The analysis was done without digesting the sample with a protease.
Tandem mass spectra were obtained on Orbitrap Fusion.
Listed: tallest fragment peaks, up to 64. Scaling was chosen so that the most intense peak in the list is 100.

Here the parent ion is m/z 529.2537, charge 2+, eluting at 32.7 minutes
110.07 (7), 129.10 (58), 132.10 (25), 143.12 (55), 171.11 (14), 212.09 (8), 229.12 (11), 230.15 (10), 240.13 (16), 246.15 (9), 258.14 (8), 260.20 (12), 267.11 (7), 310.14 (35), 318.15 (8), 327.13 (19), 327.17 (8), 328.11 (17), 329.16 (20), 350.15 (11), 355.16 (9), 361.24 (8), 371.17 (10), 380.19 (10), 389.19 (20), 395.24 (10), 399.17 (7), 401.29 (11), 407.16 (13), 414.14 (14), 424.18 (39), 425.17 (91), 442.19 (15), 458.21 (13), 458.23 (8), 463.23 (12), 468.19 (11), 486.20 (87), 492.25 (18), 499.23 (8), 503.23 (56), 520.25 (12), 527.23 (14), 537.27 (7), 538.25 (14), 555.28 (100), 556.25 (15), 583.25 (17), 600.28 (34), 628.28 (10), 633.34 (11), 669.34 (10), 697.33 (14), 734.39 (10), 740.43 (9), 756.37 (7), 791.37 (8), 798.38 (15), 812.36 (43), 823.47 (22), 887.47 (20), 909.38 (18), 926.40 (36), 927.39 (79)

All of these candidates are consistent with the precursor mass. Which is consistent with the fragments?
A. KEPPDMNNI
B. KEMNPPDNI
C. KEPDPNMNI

Candidate B, KEMNPPDNI. b and y ions that find a matching peak: 5 for A, 11 for B and 5 for C.

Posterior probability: 99%
Identified fragments:
132.10	y(1)
229.12	y(2)-NH3
230.15	a(2)
240.13	b(2)-H2O
246.15	y(2)
258.14	b(2)
310.14	int PPD
327.13	int PDN
371.17	b(3)-H2O
389.19	b(3)
424.18	int NPPD
458.23	y(4)
486.20	b(4)-NH3
503.23	b(4)
520.25	prec-H2O 2+
537.27	y(5)-H2O
538.25	y(5)-NH3
555.28	y(5)
600.28	b(5)
669.34	a(6)
697.33	b(6)
812.36	b(7)
909.38	b(8)-NH3
926.40	b(8)
Likely also present: GIM[Oxidation]EHITKI/2 at m/z 529.29, with b(2) 171.11, y(2) 260.20, b(3) 318.15, y(3) 361.24, y(6) 740.43, b(7) 798.38, y(7) 887.47